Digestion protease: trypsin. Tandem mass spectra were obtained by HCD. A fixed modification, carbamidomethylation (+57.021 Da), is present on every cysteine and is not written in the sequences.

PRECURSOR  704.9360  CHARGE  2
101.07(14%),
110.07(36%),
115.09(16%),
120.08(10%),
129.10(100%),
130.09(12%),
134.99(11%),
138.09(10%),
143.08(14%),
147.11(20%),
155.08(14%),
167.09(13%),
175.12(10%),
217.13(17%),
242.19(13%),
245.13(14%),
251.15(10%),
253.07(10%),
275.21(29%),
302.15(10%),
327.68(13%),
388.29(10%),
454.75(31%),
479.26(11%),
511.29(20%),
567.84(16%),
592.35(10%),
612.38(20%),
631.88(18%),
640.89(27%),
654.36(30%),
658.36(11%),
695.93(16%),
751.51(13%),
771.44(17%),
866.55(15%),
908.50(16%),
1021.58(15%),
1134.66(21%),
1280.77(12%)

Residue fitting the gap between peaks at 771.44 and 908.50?
The residue matching the gap of 137.06 is histidine (H), residue mass 137.06.

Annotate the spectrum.
147.11 is y1 +K, 275.21 is y2 +K, 388.29 is y3 +L, 751.51 is y6 +LHL, 866.55 is y7 +D, 612.38 is y10²⁺ +PFI, 1280.77 is y11 +G, 640.89 is y11²⁺, 658.36 is b6, 771.44 is b7 +L, 908.50 is b8 +H, 454.75 is b8²⁺, 1021.58 is b9 +L, 511.29 is b9²⁺, 1134.66 is b10 +L, 567.84 is b10²⁺, 631.88 is b11²⁺ +K, 129.10 is y1-H2O, 130.09 is y1-NH3, 695.93 is parent-H2O²⁺, 155.08 is int GP, 217.13 is int PF-CO, 242.19 is int LK, 245.13 is int PF, 251.15 is int LH, 302.15 is int GPF, 479.26 is int IDLH, 110.07 is immonium H, 120.08 is immonium F

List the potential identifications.
KGPFIDLHLLKK, 0.99

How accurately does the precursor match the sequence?
-2.0 ppm, based on a calculated m/z of 704.9374.

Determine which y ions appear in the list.
y1, y2, y3, y6, y7, y10 and y11.